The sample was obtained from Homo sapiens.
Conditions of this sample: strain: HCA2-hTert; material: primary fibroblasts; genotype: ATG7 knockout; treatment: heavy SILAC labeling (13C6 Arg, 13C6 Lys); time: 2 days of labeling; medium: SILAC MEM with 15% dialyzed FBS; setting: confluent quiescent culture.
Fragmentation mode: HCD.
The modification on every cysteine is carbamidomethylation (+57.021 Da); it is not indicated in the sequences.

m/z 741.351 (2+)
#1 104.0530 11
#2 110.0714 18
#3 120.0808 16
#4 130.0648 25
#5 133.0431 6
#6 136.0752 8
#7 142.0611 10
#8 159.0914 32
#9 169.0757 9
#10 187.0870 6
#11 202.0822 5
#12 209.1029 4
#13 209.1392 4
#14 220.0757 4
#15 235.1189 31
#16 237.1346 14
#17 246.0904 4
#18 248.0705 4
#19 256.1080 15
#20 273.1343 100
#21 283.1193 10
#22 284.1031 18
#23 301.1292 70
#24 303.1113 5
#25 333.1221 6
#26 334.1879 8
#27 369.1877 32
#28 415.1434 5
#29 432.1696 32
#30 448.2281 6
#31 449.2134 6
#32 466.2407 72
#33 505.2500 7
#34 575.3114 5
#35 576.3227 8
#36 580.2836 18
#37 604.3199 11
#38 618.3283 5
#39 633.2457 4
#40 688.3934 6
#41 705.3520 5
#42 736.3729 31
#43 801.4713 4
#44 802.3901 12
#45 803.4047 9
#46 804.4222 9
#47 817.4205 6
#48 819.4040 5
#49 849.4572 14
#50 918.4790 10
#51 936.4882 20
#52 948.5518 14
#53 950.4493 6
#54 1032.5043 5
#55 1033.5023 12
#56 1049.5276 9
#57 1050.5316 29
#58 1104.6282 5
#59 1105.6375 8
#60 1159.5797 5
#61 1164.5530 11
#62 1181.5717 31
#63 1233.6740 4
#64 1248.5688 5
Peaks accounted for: y3 = 369.1877 | y4 = 466.2407 | y5 = 580.2836 | y7 = 736.3729 | y8 = 849.4572 | y9 = 936.4882 | y10 = 1050.5316 | y11 = 1181.5717 | b2 = 301.1292 | b3 = 432.1696 | b5 = 633.2457 | y4-18 = 448.2281 | y4-17 = 449.2134 | y9-18 = 918.4790 | y10-17 = 1033.5023 | y11-17 = 1164.5530 | b2-18 = 283.1193 | b2-17 = 284.1031 | b3-17 = 415.1434 | a2 = 273.1343 | int NS = 202.0822 | int HV-28 = 209.1392 | int PH = 235.1189 | int HV = 237.1346 | int MN = 246.0904 | int MNS = 333.1221 | int PHV = 334.1879 | imm M = 104.0530 | imm H = 110.0714 | imm W = 159.0914
Assignment: NWMNSLGVNPHVN [confident, 99%]
Modifications: none
Monoisotopic mass: 1480.6881 Da
Protein match: Plastin-3 (PLS3, P13797)
Position in protein: 405-417
Organism: Homo sapiens
Neutral mass: 1480.687 Da